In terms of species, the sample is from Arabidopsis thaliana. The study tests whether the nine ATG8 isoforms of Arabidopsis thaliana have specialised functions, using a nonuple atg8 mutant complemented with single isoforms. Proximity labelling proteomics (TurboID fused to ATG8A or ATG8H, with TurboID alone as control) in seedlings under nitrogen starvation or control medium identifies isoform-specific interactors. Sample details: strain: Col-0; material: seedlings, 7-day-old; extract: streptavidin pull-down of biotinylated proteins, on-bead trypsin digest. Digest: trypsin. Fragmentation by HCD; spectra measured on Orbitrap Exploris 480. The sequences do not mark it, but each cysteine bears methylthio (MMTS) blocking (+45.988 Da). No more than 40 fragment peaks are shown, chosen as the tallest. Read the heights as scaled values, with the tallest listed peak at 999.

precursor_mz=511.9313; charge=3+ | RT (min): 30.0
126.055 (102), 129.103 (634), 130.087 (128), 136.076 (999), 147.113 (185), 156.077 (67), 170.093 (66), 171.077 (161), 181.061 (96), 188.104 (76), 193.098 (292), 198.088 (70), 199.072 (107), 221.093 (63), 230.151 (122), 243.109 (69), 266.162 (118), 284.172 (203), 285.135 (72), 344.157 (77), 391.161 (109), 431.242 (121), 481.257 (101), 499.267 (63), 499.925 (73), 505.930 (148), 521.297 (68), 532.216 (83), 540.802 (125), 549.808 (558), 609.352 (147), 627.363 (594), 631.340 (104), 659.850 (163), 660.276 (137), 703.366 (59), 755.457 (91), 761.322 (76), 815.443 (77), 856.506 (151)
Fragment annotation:
mz,ion
129.103,y1-H2O+
130.087,y1-NH3+
136.076,imm Y
147.113,y1+
188.104,a2+
193.098,internal-GY-CO
198.088,b2-H2O+
199.072,b2-NH3+
221.093,internal-GY
230.151,internal-TK
243.109,internal-GGQ
266.162,y2-H2O+
284.172,y2+
285.135,internal-FH
344.157,internal-GGQT
431.242,y3+
481.257,internal-PVFH
505.930,precursor-H2O+++
521.297,y9++
532.216,b6-H2O+
540.802,y10-H2O++
549.808,y10++
627.363,y5+
631.340,y11++
659.850,y12++
660.276,b7-H2O+
703.366,y13++
755.457,y6+
761.322,b8-H2O+
856.506,y7+
Putative peptide: QSGYGGQTKPVFHK
Estimated probability: 99%
Modifications: none
Formula: C69H104N20O20
Calculated monoisotopic mass: 1532.7736 Da
Share of listed intensity explained: 86%
Observed mass: 1532.772 Da